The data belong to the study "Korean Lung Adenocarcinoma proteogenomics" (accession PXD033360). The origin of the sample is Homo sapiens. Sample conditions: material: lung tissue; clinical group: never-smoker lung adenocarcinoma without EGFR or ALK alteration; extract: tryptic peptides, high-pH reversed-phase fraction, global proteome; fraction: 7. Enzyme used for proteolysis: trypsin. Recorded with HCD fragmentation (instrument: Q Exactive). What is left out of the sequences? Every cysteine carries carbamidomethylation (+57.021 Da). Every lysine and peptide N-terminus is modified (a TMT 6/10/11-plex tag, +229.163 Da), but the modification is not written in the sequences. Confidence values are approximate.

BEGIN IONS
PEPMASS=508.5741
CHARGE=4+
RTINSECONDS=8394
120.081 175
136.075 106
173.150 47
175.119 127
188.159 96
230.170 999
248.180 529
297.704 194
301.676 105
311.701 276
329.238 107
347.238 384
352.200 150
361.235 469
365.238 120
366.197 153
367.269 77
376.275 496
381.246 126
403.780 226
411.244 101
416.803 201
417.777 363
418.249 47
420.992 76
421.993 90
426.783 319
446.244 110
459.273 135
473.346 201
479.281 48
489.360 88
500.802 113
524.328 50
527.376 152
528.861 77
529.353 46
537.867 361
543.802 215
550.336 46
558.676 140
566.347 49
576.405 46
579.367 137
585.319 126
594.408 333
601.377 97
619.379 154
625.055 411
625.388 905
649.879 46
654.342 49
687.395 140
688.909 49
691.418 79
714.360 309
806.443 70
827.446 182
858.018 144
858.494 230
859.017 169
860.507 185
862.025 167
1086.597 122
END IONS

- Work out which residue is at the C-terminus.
  Lysine [K].

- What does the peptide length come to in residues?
  Residue count: 11.

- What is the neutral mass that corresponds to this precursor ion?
  A neutral mass of 2030.267 Da follows from (m/z − 1.00728) × 4.

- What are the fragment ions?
  y1 +K (376.28); y2++ +K (367.27); y3++ +V (416.80); y4++ +I (473.35); y5++ +E (537.87); y6++ +L (594.41); y9+++ +REL (529.35); b2 +SE (446.24); b3++ +R (301.68); b4++ +E (366.20); b6++ +LL (479.28); b7 +E (1086.60); b7++ (543.80); b9++ +IV (649.88); y5-H2O++ (528.86); b3-NH3 (585.32); b4-NH3 (714.36); b5-NH3 (827.45); a2 (418.25); cleaved tag (230.17)

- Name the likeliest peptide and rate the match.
  SERELLEIVKK - almost certain

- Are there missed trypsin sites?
  Missed cleavages: 2; C-terminal to R3 and K10.

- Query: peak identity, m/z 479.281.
  The peak at m/z 479.281 is the ion b6++, which here means the first 6 residues (SERELL), charge 2+.

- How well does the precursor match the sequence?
  Since the calculated m/z is 508.5750, the error works out to -1.7 ppm.